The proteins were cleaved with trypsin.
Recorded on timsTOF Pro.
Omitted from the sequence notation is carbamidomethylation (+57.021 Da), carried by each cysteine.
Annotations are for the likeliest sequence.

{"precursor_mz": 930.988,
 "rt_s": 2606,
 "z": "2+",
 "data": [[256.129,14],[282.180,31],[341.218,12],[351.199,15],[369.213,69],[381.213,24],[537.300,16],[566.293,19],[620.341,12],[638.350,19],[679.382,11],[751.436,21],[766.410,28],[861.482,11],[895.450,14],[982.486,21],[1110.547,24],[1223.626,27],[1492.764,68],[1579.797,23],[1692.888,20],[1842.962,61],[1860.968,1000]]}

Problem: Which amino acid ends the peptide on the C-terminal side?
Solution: Lysine (K)

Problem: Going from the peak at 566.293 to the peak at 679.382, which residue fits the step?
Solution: Here the gap is 113.089, a match for leucine or isoleucine (L/I) with its residue mass of 113.084.

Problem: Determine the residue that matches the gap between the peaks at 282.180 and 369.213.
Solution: The interval measures 87.033 and matches serine (S), residue mass 87.032.

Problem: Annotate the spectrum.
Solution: 381.21 -> y3 +SFK; 566.29 -> y5 +GQ; 679.38 -> y6 +L; 766.41 -> y7 +S; 895.45 -> y8 +E; 982.49 -> y9 +S; 1110.55 -> y10 +Q; 1223.63 -> y11 +L; 1492.76 -> y14 +PAT; 1579.80 -> y15 +S; 1692.89 -> y16 +L; 282.18 -> b3 +PAL; 369.21 -> b4 +S; 537.30 -> b6 +PA; 638.35 -> b7 +T; 751.44 -> b8 +L; 351.20 -> b4-H2O; 620.34 -> b7-H2O; 861.48 -> b9-H2O; 341.22 -> a4; 1860.97 -> parent; 256.13 -> int(SPA)

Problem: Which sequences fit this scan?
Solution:
1) PALSPATLQSESLGQSFK (0.99)

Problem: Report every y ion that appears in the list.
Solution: y3, y5, y6, y7, y8, y9, y10, y11, y14, y15 and y16.

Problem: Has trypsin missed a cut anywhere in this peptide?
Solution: No, none.

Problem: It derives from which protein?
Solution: Large ribosomal subunit protein bL28 (rpmB, B8H0R5), residues 31 to 48.

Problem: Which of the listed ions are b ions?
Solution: b3, b4, b6, b7 and b8.